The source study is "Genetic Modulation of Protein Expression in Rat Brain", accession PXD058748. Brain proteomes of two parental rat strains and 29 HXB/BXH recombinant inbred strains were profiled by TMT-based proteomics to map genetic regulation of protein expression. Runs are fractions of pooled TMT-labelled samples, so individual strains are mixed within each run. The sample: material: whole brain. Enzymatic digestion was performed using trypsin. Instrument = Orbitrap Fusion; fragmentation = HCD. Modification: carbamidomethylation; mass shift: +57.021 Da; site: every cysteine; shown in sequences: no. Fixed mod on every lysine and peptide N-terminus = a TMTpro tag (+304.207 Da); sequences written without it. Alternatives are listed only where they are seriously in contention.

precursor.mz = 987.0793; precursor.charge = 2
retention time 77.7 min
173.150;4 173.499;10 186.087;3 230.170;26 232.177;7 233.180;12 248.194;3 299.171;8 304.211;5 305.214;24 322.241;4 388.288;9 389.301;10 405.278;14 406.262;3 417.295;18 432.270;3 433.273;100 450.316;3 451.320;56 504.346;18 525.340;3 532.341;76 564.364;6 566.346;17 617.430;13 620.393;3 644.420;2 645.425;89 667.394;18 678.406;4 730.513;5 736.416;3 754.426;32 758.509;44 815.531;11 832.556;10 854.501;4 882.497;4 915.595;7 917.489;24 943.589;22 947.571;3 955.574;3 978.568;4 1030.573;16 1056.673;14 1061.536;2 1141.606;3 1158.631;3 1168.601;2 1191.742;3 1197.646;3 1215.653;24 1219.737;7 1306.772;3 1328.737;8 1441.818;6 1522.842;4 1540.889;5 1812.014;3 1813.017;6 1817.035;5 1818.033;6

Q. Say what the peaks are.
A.
* 451.320 = y1 +K
* 566.346 = y2 +D
* 667.394 = y3 +T
* 754.426 = y4 +S
* 917.489 = y5 +Y
* 1030.573 = y6 +L
* 1158.631 = y7 +Q
* 1215.653 = y8 +G
* 1328.737 = y9 +I
* 1441.818 = y10 +L
* 1540.889 = y11 +V
* 433.273 = b1 +Q
* 532.341 = b2 +V
* 645.425 = b3 +L
* 758.509 = b4 +I
* 815.531 = b5 +G
* 943.589 = b6 +Q
* 1056.673 = b7 +L
* 1219.737 = b8 +Y
* 1306.772 = b9 +S
* 1522.842 = b11 +TD
* 736.416 = y4-H2O
* 1141.606 = y7-NH3
* 1197.646 = y8-H2O
* 405.278 = a1
* 504.346 = a2
* 617.430 = a3
* 730.513 = a4
* 915.595 = a6
* 1191.742 = a8
* 978.568 = p-NH3^2
* 186.087 = int GQ
* 299.171 = int IGQ
* 305.214 = whole tag

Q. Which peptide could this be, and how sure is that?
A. QVLIGQLYSTDK (confidence 0.99)

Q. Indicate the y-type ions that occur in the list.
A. y1, y2, y3, y4, y5, y6, y7, y8, y9, y10 and y11.

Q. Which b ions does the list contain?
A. b1, b2, b3, b4, b5, b6, b7, b8, b9 and b11.

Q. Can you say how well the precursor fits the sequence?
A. Referenced to the computed m/z of 987.0818, the error is -2.5 ppm.

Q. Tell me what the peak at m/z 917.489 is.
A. m/z: 917.489 | Ion: y5 | Description: the last 5 residues (YSTDK), charge 1+